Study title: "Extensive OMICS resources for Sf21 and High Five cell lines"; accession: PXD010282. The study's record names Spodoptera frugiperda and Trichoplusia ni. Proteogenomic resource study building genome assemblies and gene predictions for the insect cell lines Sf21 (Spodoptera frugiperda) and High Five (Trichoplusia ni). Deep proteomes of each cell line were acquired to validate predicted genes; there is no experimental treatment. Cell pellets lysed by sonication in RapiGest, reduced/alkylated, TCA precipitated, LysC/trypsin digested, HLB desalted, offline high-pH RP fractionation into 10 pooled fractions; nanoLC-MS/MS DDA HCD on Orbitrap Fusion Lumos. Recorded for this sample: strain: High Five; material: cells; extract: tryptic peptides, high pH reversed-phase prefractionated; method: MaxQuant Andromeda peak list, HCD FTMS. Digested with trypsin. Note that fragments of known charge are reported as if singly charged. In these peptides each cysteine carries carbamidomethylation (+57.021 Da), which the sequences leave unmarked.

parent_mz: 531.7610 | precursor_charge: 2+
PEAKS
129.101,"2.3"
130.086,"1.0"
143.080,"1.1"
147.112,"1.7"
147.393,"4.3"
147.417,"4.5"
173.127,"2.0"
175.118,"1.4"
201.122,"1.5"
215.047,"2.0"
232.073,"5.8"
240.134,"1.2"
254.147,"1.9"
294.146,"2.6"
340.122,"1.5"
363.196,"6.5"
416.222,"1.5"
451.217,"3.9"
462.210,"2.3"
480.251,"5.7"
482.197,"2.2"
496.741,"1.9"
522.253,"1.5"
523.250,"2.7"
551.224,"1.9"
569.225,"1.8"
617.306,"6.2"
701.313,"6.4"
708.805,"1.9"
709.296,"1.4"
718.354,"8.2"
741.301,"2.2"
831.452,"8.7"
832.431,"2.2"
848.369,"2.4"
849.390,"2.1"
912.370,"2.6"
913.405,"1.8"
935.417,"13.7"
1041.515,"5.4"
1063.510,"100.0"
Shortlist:
- ACLTHYAAR | 99%
Modifications: only the fixed ones
Elemental formula: C45H71N15O13S
Precursor mass error: -0.2 ppm
Share of listed intensity explained: 12%
Protein match: Nuclear pore complex protein Nup85 (LOC113492237, A0A7E5VAW0)
Species: Trichoplusia ni
Identified fragments: {"y1": 175.118, "b2": 232.073, "y7 2+": 416.222, "y4": 480.251, "y5": 617.306, "y6": 718.354}